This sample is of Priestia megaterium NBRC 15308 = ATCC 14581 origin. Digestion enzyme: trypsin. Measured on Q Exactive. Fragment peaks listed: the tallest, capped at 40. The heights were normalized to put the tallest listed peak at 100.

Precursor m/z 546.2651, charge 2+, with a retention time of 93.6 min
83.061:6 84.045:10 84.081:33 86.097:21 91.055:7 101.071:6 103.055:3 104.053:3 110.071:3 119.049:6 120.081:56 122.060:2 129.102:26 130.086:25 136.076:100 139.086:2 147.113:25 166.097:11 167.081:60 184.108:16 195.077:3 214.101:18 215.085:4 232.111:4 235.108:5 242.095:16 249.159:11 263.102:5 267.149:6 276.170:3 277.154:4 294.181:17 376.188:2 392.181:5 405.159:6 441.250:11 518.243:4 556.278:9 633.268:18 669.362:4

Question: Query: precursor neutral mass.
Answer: 1090.516 Da, i.e. (m/z − 1.00728) × 2.

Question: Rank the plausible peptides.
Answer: QMYLDFFK
Est. probability: 0.99

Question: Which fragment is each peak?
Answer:
m/z 136.08: immonium Y
m/z 120.08: immonium F
m/z 84.08: immonium K-NH3
m/z 129.10: y1-H2O
m/z 130.09: y1-NH3
m/z 147.11: y1
m/z 86.10: immonium L/I
m/z 633.27: b5-H2O
m/z 294.18: y2
m/z 242.10: b2-H2O
m/z 441.25: y3
m/z 84.05: immonium Q-NH3
m/z 556.28: y4
m/z 405.16: b3-H2O
m/z 101.07: a1
m/z 263.10: int DF
m/z 235.11: int DF-CO
m/z 392.18: int YLD
m/z 232.11: a2
m/z 277.15: y2-NH3
m/z 518.24: b4-H2O
m/z 669.36: y5
m/z 276.17: y2-H2O
m/z 104.05: immonium M
m/z 376.19: int LDF

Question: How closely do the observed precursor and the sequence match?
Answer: The m/z calculates to 546.2652, so the error is -0.1 ppm.

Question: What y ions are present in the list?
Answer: y1, y2, y3, y4 and y5.